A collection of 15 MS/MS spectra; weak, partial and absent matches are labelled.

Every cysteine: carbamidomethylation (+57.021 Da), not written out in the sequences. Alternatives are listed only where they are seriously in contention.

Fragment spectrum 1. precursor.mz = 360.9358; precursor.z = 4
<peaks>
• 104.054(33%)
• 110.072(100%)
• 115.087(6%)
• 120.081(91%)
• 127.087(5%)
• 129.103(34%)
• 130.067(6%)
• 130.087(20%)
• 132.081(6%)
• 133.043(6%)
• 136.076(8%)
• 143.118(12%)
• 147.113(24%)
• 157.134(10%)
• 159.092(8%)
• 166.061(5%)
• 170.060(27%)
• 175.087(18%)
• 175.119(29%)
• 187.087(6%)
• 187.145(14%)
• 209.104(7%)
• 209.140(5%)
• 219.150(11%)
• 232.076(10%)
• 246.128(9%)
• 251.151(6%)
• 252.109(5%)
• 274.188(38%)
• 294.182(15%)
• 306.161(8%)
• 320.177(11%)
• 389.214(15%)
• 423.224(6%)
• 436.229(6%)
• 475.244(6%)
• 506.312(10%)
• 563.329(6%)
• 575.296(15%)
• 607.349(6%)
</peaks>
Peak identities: 147.113: y1 +K | 294.182: y2 +F | 129.103: y1-H2O | 130.087: y1-NH3 | 175.087: a2 | 209.104: int. HA | 232.076: int. AC | 251.151: int. LH | 252.109: int. NH | 436.229: int. HALN | 104.054: imm. M | 110.072: imm. H | 120.081: imm. F | 133.043: imm. C(cam)
Candidate peptides:
#1 MACLHALNHVFK [60%]
Observed mass: 1439.714 Da

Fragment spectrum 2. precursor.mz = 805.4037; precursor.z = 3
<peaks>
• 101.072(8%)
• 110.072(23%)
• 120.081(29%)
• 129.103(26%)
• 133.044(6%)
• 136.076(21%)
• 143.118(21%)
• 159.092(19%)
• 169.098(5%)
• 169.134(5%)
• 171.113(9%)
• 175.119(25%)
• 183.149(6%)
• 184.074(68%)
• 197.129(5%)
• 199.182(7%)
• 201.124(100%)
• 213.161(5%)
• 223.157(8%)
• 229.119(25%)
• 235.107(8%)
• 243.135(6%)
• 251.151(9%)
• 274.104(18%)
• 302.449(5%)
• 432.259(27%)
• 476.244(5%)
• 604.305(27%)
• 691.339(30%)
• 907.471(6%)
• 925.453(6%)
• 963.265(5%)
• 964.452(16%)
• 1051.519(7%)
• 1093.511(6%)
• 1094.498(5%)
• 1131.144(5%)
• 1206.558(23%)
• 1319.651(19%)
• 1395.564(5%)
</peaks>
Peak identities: 175.119: y1 +R | 432.259: y4 +SLG | 604.305: y6 +GD | 691.339: y7 +S | 964.452: y9 +CL | 1319.651: y12 +LLE | 907.471: y16^2 | 229.119: b2 +DL | 201.124: a2 | 143.118: int. AV-CO | 171.113: int. AV | 223.157: int. IH-CO | 243.135: int. LE | 251.151: int. IH | 274.104: int. SDA | 110.072: imm. H | 133.044: imm. C(cam)
Candidate peptides:
#1 DLSDAVMLIHLLECLSGDSLGR [90%]
Modified residues: only the fixed ones
Formula: C102H172N28O35S2
Explained intensity: 57%
Species: Neurospora crassa
Observed mass: 2413.189 Da

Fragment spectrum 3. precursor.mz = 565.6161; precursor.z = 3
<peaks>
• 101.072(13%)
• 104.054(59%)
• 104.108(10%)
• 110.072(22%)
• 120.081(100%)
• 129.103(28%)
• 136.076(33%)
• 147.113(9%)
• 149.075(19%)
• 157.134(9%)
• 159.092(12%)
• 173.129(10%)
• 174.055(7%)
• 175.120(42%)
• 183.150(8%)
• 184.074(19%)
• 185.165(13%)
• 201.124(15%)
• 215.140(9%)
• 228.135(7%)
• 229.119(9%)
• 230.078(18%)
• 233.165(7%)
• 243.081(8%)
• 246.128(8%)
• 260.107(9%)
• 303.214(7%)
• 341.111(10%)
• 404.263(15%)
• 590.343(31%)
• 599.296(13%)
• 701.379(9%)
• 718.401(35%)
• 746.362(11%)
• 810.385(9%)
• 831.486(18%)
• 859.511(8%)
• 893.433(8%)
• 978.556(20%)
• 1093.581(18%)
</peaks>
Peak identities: 175.120: y1 +R | 303.214: y2 +K | 404.263: y3 +T | 590.343: y4 +W | 718.401: y5 +Q | 831.486: y6 +L | 978.556: y7 +F | 1093.581: y8 +D | 260.107: b2 +MQ | 701.379: y5-NH3 | 243.081: b2-NH3 | 201.124: int. LD-CO | 228.135: int. NL | 229.119: int. LD | 230.078: int. DN | 101.072: imm. Q | 104.054: imm. M | 120.081: imm. F | 159.092: imm. W
Candidate peptides:
#1 MQDNLDFLQWTKR [99%]
Modified residues: none
Formula: C75H115N21O22S
Explained intensity: 62%
Species: Neurospora crassa
Observed mass: 1693.826 Da

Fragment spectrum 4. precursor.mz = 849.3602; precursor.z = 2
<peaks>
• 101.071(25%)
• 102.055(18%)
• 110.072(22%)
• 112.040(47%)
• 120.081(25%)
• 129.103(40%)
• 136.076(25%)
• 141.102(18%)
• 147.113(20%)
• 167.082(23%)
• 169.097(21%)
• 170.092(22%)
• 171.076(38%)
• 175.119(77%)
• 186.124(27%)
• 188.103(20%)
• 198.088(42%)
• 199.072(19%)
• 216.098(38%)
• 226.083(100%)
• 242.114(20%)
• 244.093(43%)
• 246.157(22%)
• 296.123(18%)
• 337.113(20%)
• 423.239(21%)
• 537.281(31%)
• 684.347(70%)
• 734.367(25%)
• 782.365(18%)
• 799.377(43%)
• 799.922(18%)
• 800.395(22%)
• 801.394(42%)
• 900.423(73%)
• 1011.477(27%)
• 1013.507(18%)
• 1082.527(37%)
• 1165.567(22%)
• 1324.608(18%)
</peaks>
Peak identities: 175.119: y1 +R | 423.239: y3 +TF | 537.281: y4 +N | 684.347: y5 +F | 799.377: y6 +D | 900.423: y7 +T | 1013.507: y8 +L | 216.098: b2 +QS | 1082.527: y9-H3PO4 | 198.088: b2-H2O | 199.072: b2-NH3 | 101.071: a1 | 188.103: a2 | 120.081: imm. F
Candidate peptides:
#1 QSSNTS(ph)LTDFNTFR [95%]
Modified residues: phosphorylation on S6
Formula: C68H105N20O29P
Explained intensity: 42%
Species: Neurospora crassa
Observed mass: 1696.706 Da

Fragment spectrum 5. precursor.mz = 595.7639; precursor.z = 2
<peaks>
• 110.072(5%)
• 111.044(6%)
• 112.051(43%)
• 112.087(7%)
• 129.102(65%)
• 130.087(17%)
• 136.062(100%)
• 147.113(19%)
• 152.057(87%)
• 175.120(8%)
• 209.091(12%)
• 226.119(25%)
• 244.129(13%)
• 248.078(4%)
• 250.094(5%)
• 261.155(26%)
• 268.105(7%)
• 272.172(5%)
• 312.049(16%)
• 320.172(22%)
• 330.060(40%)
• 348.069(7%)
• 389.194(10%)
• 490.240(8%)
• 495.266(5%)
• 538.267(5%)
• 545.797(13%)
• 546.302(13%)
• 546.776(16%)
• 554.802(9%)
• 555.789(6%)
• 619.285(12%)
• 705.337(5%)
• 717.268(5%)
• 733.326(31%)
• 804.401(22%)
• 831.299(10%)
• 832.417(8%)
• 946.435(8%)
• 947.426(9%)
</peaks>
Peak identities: 147.113: y1 +K | 261.155: y2 +N | 320.172: b2 +RY | 717.268: b5 +S(ph)TE | 831.299: b6 +N | 129.102: y1-H2O | 130.087: y1-NH3 | 244.129: y2-NH3 | 389.194: b3-H3PO4 | 490.240: b4-H3PO4 | 619.285: b5-H3PO4 | 733.326: b6-H3PO4 | 946.435: b8-H3PO4 | 546.776: precursor-H3PO4^2 | 112.087: imm. R-NH3
Candidate peptides:
#1 RYS(ph)TENVNK [80%]
#2 RYST(ph)ENVNK [15%]
Positional isomers that this scan does not fully resolve.
Species: Neurospora crassa
Observed mass: 1189.513 Da

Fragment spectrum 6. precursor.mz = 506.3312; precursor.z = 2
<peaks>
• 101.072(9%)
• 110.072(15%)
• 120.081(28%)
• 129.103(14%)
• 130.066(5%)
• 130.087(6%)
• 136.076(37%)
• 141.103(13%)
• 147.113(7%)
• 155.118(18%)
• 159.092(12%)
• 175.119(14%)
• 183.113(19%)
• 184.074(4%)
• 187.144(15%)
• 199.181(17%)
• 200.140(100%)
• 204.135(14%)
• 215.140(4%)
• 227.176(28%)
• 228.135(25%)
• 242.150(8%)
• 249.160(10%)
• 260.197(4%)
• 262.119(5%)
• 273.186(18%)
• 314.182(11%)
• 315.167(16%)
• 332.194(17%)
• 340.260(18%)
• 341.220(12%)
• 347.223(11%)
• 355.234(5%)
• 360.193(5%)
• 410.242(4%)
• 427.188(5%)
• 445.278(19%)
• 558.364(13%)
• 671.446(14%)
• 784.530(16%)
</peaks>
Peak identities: 147.113: y1 +K | 204.135: y2 +G | 332.194: y3 +Q | 445.278: y4 +L | 558.364: y5 +L | 671.446: y6 +L | 784.530: y7 +L | 228.135: b2 +NI | 341.220: b3 +L | 129.103: y1-H2O | 130.087: y1-NH3 | 314.182: y3-H2O | 315.167: y3-NH3 | 200.140: a2 | 199.181: int. IL-CO | 227.176: int. IL | 242.150: int. LQ | 340.260: int. ILL | 355.234: int. LLQ | 101.072: imm. Q
Candidate peptides:
#1 NILLLLQGK [99%]
Modified residues: none
Formula: C47H86N12O12
Explained intensity: 60%
Species: Neurospora crassa
Observed mass: 1010.648 Da

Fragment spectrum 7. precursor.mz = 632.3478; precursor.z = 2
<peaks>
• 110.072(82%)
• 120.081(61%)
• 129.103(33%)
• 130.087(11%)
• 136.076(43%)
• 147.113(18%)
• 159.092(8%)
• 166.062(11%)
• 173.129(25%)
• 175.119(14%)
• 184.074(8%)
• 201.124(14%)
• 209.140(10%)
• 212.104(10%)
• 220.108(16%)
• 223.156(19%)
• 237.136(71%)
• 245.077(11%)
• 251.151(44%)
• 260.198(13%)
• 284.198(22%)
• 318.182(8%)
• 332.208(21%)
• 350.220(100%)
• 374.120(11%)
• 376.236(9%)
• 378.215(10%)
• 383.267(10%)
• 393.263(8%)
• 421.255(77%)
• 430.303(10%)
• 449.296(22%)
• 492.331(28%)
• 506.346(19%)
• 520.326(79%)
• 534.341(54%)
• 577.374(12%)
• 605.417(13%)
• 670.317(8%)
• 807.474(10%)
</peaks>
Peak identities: 147.113: y1 +K | 260.198: y2 +I | 430.303: y4 +AV | 577.374: y5 +F | 201.124: b2 +LS | 129.103: y1-H2O | 130.087: y1-NH3 | 173.129: a2 | 120.081: imm. F
Candidate peptides:
#1 LSDEEIFAVIK [99%]
Modified residues: none
Formula: C58H94N12O19
Explained intensity: 19%
Species: Neurospora crassa
Observed mass: 1262.681 Da

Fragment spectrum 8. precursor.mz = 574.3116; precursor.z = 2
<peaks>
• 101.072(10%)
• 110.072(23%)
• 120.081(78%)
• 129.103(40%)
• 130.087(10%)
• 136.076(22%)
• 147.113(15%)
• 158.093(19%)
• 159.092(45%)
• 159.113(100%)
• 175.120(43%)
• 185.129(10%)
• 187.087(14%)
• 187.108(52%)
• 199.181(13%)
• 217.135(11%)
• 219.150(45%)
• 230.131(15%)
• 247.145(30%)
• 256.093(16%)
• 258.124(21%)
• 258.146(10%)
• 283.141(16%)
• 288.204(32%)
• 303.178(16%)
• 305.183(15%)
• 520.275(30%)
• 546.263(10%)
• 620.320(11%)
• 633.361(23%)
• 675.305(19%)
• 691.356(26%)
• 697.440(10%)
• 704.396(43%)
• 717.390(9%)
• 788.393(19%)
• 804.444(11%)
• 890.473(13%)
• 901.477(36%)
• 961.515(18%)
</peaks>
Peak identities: 147.113: y1 +K | 305.183: y3 +GT | 520.275: y5 +SQ | 633.361: y6 +L | 704.396: y7 +A | 890.473: y8 +W | 961.515: y9 +A | 187.108: b2 +SV | 258.146: b3 +A | 129.103: y1-H2O | 130.087: y1-NH3 | 159.113: a2 | 101.072: imm. Q | 159.092: imm. W
Candidate peptides:
#1 SVAWALSQGTK [99%]
Modified residues: none
Formula: C51H82N14O16
Explained intensity: 42%
Species: Neurospora crassa
Observed mass: 1146.609 Da

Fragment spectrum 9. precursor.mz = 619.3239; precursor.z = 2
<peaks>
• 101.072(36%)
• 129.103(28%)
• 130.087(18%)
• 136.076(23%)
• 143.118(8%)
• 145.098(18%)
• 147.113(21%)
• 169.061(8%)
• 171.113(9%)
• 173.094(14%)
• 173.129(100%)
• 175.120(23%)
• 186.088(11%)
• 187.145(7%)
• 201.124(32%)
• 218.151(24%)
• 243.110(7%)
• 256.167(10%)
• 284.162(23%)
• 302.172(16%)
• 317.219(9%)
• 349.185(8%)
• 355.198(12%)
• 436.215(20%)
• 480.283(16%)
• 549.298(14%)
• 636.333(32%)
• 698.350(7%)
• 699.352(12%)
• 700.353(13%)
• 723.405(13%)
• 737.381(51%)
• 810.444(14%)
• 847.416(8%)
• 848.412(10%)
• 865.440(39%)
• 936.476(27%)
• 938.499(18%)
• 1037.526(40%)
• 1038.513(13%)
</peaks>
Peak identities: 175.120: y1 +R | 349.185: y3 +SS | 436.215: y4 +S | 549.298: y5 +L | 636.333: y6 +S | 737.381: y7 +T | 865.440: y8 +Q | 936.476: y9 +A | 1037.526: y10 +T | 201.124: b2 +SI | 302.172: b3 +T | 848.412: y8-NH3 | 284.162: b3-H2O | 355.198: b4-H2O | 173.129: a2 | 145.098: int. TA-CO | 173.094: int. TA | 101.072: imm. Q
Candidate peptides:
#1 SITAQTSLSSSR [99%]
Modified residues: none
Formula: C49H88N16O21
Explained intensity: 64%
Species: Neurospora crassa
Observed mass: 1236.633 Da

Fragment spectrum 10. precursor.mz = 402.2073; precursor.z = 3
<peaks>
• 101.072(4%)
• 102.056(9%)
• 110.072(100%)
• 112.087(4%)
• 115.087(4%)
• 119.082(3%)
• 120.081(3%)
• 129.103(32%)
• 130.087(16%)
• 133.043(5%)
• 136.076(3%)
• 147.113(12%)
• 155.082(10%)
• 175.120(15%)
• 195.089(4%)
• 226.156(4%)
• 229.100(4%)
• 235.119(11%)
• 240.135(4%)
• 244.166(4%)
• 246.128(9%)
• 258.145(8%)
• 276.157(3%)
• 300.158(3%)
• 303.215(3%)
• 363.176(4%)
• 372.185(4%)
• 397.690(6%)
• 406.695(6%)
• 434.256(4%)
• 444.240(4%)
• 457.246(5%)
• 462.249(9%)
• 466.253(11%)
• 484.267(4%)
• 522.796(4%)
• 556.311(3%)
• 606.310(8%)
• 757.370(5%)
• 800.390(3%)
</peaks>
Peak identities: 147.113: y1 +K | 276.157: y2 +E | 606.310: y6 | 800.390: y8 +GH | 457.246: y9^2 +I | 235.119: b2 +HP | 462.249: b5 +GIG | 300.158: b6^2 +H | 372.185: b8^2 +GS | 129.103: y1-H2O | 130.087: y1-NH3 | 258.145: y2-H2O | 444.240: b5-H2O | 363.176: b8-H2O^2 | 406.695: b9-H2O^2 | 434.256: a5 | 155.082: int. PG | 195.089: int. GH | 102.056: imm. E | 110.072: imm. H
Candidate peptides:
#1 HPGIGHGSSVEK [99%]
Modified residues: none
Formula: C51H81N17O17
Explained intensity: 71%
Species: Neurospora crassa
Observed mass: 1203.600 Da

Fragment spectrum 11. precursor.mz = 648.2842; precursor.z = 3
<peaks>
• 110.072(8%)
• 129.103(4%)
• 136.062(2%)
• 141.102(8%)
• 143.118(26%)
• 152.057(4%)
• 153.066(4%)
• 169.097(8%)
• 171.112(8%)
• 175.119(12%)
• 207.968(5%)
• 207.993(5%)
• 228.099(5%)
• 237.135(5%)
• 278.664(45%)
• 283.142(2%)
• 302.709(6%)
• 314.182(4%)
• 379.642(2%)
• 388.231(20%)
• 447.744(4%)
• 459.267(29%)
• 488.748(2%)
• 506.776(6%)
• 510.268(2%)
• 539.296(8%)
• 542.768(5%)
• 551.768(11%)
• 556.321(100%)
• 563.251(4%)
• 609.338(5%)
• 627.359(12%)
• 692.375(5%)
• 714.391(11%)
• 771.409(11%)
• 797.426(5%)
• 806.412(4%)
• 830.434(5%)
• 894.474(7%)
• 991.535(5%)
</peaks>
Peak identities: 175.119: y1 +R | 388.231: y4 +GGV | 459.267: y5 +A | 556.321: y6 +P | 278.664: y6^2 | 627.359: y7 +A | 314.182: y7^2 | 714.391: y8 +S | 771.409: y9 +G | 171.112: b2 +GL | 510.268: b5 +TTH | 609.338: b6 +V | 539.296: y6-NH3 | 692.375: b7-H3PO4 | 806.412: b9-H3PO4 | 143.118: a2 | 141.102: int. AP-CO | 169.097: int. AP | 237.135: int. HV | 283.142: int. PAGG | 110.072: imm. H
Candidate peptides:
#1 GLTTHVT(ph)GGS(ph)TGSAPAGGVR [60%]
#2 GLTTHVT(ph)GGST(ph)GSAPAGGVR [25%]
#3 GLTTHVTGGS(ph)T(ph)GSAPAGGVR [10%]
Positional isomers that this scan does not fully resolve.
Species: Neurospora crassa
Observed mass: 1941.831 Da

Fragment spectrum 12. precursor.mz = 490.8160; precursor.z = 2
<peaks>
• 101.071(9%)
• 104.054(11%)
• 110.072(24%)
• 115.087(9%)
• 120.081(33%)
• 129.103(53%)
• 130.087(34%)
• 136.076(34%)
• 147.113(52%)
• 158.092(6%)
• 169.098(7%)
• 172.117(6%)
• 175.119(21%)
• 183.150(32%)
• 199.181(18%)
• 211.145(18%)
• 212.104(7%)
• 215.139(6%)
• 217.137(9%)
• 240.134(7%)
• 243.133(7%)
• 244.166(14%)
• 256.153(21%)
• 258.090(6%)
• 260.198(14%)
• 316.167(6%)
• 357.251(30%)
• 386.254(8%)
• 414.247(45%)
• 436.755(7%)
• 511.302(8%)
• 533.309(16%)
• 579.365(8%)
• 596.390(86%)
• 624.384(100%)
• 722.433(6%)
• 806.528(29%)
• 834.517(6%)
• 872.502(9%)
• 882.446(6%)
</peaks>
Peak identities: 147.113: y1 +K | 260.198: y2 +L | 357.251: y3 +P | 414.247: b4 | 511.302: b5 +P | 256.153: b5^2 | 624.384: b6 +L | 834.517: b8 +PL | 129.103: y1-H2O | 130.087: y1-NH3 | 386.254: a4 | 596.390: a6 | 806.528: a8 | 183.150: int. IP-CO | 211.145: int. IP
Candidate peptides:
#1 RGSIPLPLK [98%]
Modified residues: none
Formula: C45H81N13O11
Explained intensity: 65%
Species: Neurospora crassa
Observed mass: 979.617 Da

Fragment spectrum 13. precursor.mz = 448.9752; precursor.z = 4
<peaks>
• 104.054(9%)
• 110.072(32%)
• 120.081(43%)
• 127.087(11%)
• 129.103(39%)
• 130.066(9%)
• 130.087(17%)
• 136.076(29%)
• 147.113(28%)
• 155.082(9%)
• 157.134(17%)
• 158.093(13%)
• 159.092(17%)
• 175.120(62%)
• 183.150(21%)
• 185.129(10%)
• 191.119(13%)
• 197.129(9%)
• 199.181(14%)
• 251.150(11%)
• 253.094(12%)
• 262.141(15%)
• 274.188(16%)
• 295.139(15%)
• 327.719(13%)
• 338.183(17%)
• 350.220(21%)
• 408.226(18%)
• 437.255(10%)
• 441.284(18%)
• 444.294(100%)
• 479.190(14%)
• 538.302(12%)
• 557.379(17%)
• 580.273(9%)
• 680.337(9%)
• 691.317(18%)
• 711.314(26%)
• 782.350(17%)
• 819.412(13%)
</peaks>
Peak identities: 175.120: y1 +R | 691.317: y5 | 819.412: y6 +K | 197.129: b2 +VP | 158.093: y1-NH3 | 479.190: int. PEHD | 110.072: imm. H | 159.092: imm. W
Candidate peptides:
#1 VPEHDPWIKNESWR [90%]
Modified residues: none
Formula: C82H117N23O23
Explained intensity: 22%
Species: Neurospora crassa
Observed mass: 1791.872 Da

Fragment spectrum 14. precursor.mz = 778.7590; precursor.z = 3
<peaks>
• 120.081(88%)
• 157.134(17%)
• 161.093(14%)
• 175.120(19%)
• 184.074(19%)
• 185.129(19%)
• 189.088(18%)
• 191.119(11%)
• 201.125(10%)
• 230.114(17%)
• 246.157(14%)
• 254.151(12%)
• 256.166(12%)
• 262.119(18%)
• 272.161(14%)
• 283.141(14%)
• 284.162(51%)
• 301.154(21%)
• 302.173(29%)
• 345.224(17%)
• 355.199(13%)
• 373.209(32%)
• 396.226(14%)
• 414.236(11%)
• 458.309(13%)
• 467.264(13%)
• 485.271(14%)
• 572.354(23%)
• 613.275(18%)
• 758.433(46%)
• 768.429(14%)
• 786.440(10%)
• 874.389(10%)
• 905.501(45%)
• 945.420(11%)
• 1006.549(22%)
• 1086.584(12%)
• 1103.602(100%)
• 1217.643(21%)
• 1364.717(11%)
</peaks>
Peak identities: 175.120: y1 +R | 246.157: y2 +A | 345.224: y3 +V | 458.309: y4 +I | 572.354: y5 +N | 758.433: y6 +W | 905.501: y7 +F | 1006.549: y8 +T | 1103.602: y9 +P | 1217.643: y10 +N | 1364.717: y11 +F | 189.088: b2 +TS | 302.173: b3 +L | 373.209: b4 +A | 786.440: b9 | 1086.584: y9-NH3 | 284.162: b3-H2O | 355.199: b4-H2O | 768.429: b9-H2O | 161.093: a2 | 157.134: int. LA-CO | 185.129: int. LA | 201.125: int. SL | 230.114: int. SAA | 254.151: int. SLA-H2O | 256.166: int. AAI | 262.119: int. FN | 272.161: int. SLA | 301.154: int. SAAA | 120.081: imm. F
Candidate peptides:
#1 TSLAISAAAIAFNPTFWNIVAR [99%]
Modified residues: none
Formula: C109H168N28O29
Explained intensity: 85%
Species: Neurospora crassa
Observed mass: 2333.255 Da

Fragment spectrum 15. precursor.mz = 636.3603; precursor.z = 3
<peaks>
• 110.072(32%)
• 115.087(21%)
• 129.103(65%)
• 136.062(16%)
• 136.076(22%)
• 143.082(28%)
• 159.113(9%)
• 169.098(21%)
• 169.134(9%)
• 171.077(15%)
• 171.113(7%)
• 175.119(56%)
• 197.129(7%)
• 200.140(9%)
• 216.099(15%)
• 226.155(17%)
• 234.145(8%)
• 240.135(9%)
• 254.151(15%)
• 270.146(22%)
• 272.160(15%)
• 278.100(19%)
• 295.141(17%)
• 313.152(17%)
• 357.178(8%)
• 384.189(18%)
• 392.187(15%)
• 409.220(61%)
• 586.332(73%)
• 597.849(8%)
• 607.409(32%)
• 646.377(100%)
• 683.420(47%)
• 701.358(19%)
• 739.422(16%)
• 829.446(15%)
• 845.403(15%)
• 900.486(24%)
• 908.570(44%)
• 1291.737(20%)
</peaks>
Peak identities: 175.119: y1 +R | 683.420: y6 | 908.570: y8 +PK | 597.849: y11^2 +ATN | 1291.737: y12 +P | 646.377: y12^2 | 739.422: y14^2 +SV | 143.082: b2 +AA | 313.152: b4-H2O | 115.087: a2 | 270.146: int. PAT | 384.189: int. PATN
Candidate peptides:
#1 AASTVSVPATNPKPSKPVR [90%]
Modified residues: none
Formula: C83H143N25O26
Explained intensity: 40%
Species: Neurospora crassa
Observed mass: 1906.059 Da

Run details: The sample was prepared from Neurospora crassa. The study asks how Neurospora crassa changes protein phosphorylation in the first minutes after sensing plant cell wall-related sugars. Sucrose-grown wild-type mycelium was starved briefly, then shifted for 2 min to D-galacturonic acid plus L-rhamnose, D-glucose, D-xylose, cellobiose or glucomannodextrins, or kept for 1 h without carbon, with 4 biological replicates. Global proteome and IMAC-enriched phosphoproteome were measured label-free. Digestion of the proteins employed trypsin. Mass spectrometer used: Q Exactive.